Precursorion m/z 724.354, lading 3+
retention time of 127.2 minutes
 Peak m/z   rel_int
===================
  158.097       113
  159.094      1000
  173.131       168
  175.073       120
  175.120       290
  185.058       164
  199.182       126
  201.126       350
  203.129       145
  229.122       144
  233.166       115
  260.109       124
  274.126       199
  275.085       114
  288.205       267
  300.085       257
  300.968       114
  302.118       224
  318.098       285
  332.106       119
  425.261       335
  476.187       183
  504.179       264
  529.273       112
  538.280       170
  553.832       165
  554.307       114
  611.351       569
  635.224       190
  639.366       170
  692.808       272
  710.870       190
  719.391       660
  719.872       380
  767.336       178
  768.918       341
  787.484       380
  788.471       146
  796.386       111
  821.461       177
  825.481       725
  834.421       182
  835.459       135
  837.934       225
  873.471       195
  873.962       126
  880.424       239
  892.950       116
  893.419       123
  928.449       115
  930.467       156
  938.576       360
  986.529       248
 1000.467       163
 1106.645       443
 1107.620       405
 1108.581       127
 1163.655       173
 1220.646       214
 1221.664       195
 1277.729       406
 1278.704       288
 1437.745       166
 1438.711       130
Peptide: DSDWMVC[Carbamidomethyl]GGGPALTLWHLR
Assignment confidence: 99%
Modifications: carbamidomethylation on C7
Elemental formula: C96H143N27O27S2
Intensity explained: 56%
Bond coverage: 13 of 18
Source protein: THO complex subunit 6 (THOC6, Q86W42)
Residues: 229-247
Residues whose order the peaks leave open: D1-D3, P11-A12, T14-L15
Interpreted peaks: imm W = 159.09, y6 = 825.48, y13 2+ = 719.39, y4 = 611.35, y9 = 1106.65, y12 = 1277.73, y7 = 938.58, y14 2+ = 768.92, y3 = 425.26, y1 = 175.12, b3 = 318.10, y2 = 288.21, b4 = 504.18, b3-H2O = 300.09, DW internal = 302.12, y13-NH3 2+ = 710.87, b5 = 635.22, y15 2+ = 834.42, y10 = 1163.66, TLWH internal = 538.28, y12 2+ = 639.37, y13 = 1437.75, y9 2+ = 553.83, b2-H2O = 185.06, VC[Carbamidomethyl] internal = 260.11, a2 = 175.07, C[Carbamidomethyl]GGG internal = 332.11, C[Carbamidomethyl]GG internal = 275.09

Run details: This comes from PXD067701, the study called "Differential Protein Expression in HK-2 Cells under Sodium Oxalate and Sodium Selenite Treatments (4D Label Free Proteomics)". Biological source: Homo sapiens. Sample conditions: strain: HK-2; material: cells; treatment: sodium oxalate. For digestion, trypsin was used. For these measurements the instrument was Q Exactive and fragmentation was done by HCD.